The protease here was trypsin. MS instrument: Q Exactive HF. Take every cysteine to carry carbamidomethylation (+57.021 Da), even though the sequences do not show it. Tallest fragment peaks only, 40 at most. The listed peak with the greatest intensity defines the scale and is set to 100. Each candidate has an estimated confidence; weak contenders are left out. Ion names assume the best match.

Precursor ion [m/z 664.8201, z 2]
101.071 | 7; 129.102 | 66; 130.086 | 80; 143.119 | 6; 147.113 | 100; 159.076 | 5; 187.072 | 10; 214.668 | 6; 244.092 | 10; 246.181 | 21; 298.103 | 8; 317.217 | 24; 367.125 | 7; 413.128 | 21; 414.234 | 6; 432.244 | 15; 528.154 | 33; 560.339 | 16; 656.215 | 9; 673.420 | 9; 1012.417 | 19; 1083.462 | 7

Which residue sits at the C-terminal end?
That is lysine (K).

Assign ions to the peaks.
147.113 y1 | 130.086 y1-NH3 | 129.102 y1-H2O | 528.154 b5 | 317.217 y3 | 246.181 y2 | 413.128 b4 | 1012.417 b9 | 560.339 y5 | 432.244 y4 | 244.092 DQ internal | 187.072 DA internal | 656.215 b6 | 673.420 y6 | 298.103 b3 | 101.071 imm(Q) | 1083.462 b10 | 414.234 y4-H2O | 159.076 DA-CO internal

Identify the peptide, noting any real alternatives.
[Gln->pyro-Glu]-QDADDQLKDAVK - 0.99

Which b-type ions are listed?
b3, b4, b5, b6, b9 and b10.

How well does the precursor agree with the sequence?
Error +0.1 ppm vs. calculated m/z 664.8201.

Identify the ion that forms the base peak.
m/z 147.113 is labelled y1, which refers to the last residue (K), charge 1+.

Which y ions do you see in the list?
y1, y2, y3, y4, y5 and y6.